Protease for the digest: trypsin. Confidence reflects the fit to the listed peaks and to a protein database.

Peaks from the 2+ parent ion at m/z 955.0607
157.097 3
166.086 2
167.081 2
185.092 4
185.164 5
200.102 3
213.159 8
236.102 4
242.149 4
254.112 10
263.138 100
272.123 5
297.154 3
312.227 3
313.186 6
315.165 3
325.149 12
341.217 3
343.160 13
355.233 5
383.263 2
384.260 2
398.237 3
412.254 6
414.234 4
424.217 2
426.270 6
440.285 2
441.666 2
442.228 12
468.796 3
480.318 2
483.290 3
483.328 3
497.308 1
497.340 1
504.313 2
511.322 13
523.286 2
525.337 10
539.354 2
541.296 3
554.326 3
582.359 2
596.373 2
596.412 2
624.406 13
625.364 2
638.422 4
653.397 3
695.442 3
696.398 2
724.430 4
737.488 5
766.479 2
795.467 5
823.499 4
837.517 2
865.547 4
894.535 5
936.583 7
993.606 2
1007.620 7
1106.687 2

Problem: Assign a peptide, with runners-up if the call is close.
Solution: IVVAGALLQAAVVPSSAVPF
Assignment confidence: confident

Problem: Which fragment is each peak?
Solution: y2 263.138, b6 511.322, b7 624.406, internal PSSA 343.160, internal PSSAV 442.228, internal PSS-H2O 254.112, b2 213.159, b11 1007.620, b10 936.583, internal LQA 313.186, internal ALLQ 426.270, a2 185.164, internal LLQ 355.233, internal PSS 272.123, b8 737.488, b9 865.547, internal LQ 242.149, internal PS 185.092, internal PS-CO 157.097, internal QA 200.102, b3 312.227, a6 483.328, internal AAVV 341.217, y1 166.086, b4 383.263, b12 1106.687, internal PS-H2O 167.081, b5 440.285, a7 596.412

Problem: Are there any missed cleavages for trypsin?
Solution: The peptide contains none.

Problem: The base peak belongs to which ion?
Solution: m/z 263.138 is labelled y2, which refers to the last 2 residues (PF), charge 1+.

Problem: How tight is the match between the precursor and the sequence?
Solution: Theoretical m/z 955.0615; mass error -0.8 ppm.

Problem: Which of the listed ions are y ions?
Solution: y1 and y2.